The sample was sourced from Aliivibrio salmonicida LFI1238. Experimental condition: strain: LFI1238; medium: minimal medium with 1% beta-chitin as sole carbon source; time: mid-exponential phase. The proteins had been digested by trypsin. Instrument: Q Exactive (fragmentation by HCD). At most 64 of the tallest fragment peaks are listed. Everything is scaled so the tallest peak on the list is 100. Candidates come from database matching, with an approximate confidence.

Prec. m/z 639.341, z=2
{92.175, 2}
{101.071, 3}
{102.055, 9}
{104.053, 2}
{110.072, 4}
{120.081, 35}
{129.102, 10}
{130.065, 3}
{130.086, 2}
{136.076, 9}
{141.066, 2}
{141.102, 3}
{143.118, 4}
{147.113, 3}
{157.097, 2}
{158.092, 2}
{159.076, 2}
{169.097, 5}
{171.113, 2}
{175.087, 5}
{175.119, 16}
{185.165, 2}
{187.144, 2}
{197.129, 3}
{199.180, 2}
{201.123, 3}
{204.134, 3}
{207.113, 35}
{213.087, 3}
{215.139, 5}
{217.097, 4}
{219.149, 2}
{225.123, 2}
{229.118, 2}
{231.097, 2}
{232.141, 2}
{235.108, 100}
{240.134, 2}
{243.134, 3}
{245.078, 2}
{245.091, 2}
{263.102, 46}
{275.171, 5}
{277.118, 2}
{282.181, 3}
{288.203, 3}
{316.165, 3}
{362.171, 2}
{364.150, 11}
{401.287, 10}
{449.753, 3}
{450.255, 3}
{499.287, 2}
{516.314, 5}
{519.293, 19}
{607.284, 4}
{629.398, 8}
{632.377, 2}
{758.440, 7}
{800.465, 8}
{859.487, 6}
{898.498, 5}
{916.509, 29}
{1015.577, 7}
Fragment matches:
102.055 → imm. E
120.081 → imm. F
129.102 → VG-CO internal
141.066 → GT-H2O internal
157.097 → VG internal
158.092 → y1-NH3
159.076 → GT internal
175.119 → y1
201.123 → LD-CO internal
213.087 → TE-H2O internal
215.139 → EL-CO internal
225.123 → EL-H2O internal
229.118 → LD internal
231.097 → TE internal
235.108 → a2
243.134 → EL internal
245.091 → b2-H2O
263.102 → b2
288.203 → y2
362.171 → b3
401.287 → y3
449.753 → y8-H2O^2
450.255 → y8-H2O^2 M+1
499.287 → y4-NH3
516.314 → y4
629.398 → y5
758.440 → y6
859.487 → y7
898.498 → y8-H2O
916.509 → y8
1015.577 → y9
Assignment: DFVGTELDLIR
Conf.: very high
PTMs: none
Chemical formula: C57H92N14O19
Matched intensity: 67%
Backbone bonds with an ion: 9 of 10
Protein: Ribonuclease G (cafA, B6EM91)
Residues: 222-232
Taxon: Aliivibrio salmonicida
Precursor neutral mass: 1276.667 Da
Order taken from the database: D1-F2